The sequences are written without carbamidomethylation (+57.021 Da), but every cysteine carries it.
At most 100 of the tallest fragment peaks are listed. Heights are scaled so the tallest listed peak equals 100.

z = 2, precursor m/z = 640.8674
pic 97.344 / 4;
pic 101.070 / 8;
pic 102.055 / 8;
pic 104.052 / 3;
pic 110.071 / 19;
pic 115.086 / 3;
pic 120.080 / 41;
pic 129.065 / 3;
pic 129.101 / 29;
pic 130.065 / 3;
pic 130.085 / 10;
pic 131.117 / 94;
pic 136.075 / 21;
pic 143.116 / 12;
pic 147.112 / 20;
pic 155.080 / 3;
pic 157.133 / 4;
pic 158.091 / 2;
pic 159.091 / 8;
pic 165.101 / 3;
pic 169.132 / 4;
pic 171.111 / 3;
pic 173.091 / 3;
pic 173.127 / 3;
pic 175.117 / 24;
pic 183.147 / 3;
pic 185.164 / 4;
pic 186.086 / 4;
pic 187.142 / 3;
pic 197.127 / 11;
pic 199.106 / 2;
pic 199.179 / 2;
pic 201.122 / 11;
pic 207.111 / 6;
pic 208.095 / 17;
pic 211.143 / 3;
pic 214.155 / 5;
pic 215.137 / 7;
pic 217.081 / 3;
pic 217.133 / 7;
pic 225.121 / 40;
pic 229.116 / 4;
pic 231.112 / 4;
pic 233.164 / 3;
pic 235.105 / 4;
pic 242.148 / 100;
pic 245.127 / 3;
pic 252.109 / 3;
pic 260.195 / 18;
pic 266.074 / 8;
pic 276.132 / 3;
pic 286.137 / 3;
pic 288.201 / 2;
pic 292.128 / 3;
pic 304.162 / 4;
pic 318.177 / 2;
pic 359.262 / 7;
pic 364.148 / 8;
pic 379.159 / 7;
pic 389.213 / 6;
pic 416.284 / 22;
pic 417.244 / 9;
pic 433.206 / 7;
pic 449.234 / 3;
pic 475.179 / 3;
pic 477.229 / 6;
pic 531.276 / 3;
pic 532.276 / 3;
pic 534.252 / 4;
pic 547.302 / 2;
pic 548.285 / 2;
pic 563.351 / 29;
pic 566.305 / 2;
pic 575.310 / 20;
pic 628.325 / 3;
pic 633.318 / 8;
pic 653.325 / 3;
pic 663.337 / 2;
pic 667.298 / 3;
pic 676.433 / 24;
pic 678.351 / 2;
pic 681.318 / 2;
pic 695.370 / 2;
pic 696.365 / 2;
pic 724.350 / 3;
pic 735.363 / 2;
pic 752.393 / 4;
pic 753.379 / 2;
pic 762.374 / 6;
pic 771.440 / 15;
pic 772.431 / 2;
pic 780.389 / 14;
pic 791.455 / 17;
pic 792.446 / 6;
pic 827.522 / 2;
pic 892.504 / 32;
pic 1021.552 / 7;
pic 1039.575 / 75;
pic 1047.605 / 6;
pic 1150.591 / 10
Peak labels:
101.070	Q immonium
120.080	F immonium
129.101	y1-H2O
130.085	y1-NH3
147.112	y1
201.122	int DI-CO
214.155	a2
217.081	int TD
225.121	b2-NH3
229.116	int DI
242.148	b2
260.195	y2
276.132	int QF
304.162	int FGV
318.177	int IFG
359.262	y3
364.148	int FTD
389.213	b3
416.284	y4
417.244	int IFGV
433.206	int DIFG
477.229	int FTDI
563.351	y5
575.310	y10-H2O^2+
676.433	y6
791.455	y7
892.504	y8
1039.575	y9
Sequences that fit:
1. LQFTDIFGVLK [confident, 99%]
Molecular formula: C62H97N13O16
Calculated monoisotopic mass: 1279.7176 Da
Precursor mass error: +2.0 ppm
Measured neutral mass: 1279.720 Da

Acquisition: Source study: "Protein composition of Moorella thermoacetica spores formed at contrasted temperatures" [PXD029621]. Source organism: Moorella thermoacetica ATCC 39073. Sample conditions: strain: ATCC 39073; material: spores; treatment: sporulation at 55 °C; medium: meat liver agar; extract: total spore protein extract. Digested with trypsin. For these measurements the instrument was Exactive Plus and fragmentation was done by HCD.